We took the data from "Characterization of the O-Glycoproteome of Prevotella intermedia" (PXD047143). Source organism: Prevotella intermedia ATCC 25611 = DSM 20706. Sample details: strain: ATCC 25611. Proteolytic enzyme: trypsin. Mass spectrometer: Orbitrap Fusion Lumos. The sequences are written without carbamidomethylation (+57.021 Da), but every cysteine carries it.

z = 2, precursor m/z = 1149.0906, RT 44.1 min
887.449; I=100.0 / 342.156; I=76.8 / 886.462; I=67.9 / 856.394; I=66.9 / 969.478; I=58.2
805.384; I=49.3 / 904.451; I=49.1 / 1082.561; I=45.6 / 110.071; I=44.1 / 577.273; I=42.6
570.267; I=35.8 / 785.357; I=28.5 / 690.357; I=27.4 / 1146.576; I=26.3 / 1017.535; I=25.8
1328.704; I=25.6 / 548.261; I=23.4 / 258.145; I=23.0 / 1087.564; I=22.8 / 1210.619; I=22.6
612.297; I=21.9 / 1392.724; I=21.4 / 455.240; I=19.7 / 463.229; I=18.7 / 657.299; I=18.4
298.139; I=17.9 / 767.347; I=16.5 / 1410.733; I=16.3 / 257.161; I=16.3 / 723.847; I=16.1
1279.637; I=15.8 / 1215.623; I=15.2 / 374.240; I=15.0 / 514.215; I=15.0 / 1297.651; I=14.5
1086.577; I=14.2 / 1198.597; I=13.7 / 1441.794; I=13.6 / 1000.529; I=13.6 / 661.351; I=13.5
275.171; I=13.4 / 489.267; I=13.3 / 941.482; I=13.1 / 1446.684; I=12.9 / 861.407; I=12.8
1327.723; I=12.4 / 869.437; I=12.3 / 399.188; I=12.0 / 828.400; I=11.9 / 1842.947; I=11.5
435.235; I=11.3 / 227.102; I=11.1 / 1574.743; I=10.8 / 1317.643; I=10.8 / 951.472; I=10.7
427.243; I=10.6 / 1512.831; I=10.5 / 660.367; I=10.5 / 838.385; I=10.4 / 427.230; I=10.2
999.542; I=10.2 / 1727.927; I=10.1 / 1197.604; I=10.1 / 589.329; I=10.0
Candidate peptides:
1. FGHLDSQALLQSLPEATN(deam)VQK (highly likely)
Chemical formula: C101H161N27O34
Mass error: -1.4 ppm
Matched intensity: 66%
Bonds covered: 15 of 20
Neutral mass: 2296.167 Da
Order not fixed by the main ion series: F1-H3, P14-E15, A16-T17, Q20-K21
Fragment assignments:
  275.171 y(2)
  374.240 y(3)
  489.267 y(4)
  661.351 y(6)
  887.449 y(8)
  1000.529 y(9)
  1087.564 y(10)
  1215.623 y(11)
  1328.704 y(12)
  1441.794 y(13)
  1512.831 y(14)
  1727.927 y(16)
  1842.947 y(17)
  342.156 b(3)
  455.240 b(4)
  570.267 b(5)
  657.299 b(6)
  785.357 b(7)
  856.394 b(8)
  969.478 b(9)
  1082.561 b(10)
  1210.619 b(11)
  1297.651 b(12)
  1410.733 b(13)
  257.161 y(2)-H2O
  258.145 y(2)-NH3
  869.437 y(8)-H2O
  1197.604 y(11)-H2O
  1198.597 y(11)-NH3
  767.347 b(7)-H2O
  838.385 b(8)-H2O
  951.472 b(9)-H2O
  1279.637 b(12)-H2O
  1392.724 b(13)-H2O
  427.243 a(4)
  828.400 a(8)
  941.482 a(9)
  227.102 internal PE
  298.139 internal PEA
  399.188 internal PEAT
  514.215 internal PEATN(deam)
  110.071 imm. H